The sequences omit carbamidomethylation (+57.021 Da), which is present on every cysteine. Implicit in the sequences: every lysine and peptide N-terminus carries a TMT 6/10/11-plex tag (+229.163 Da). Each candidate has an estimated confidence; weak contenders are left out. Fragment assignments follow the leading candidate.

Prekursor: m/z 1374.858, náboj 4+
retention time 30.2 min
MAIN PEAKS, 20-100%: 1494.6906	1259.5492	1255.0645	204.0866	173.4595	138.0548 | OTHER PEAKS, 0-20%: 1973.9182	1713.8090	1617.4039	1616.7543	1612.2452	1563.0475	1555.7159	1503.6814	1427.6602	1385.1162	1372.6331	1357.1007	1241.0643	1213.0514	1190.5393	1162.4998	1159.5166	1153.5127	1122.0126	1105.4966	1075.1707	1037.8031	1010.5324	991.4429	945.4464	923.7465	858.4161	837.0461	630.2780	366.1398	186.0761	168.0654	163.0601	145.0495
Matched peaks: -
Call: no confident match
Observed mass: 5495.403 Da

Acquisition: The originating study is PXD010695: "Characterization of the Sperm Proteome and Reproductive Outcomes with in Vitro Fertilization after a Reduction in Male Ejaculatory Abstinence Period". Sample from Homo sapiens. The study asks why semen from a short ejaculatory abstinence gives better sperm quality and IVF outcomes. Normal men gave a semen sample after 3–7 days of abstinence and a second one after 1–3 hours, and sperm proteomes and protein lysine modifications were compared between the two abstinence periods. Sample conditions: material: sperm from semen; clinical group: normal. The digest was prepared with trypsin. The peptide ions were fragmented by HCD; the mass spectrometer was Orbitrap Fusion.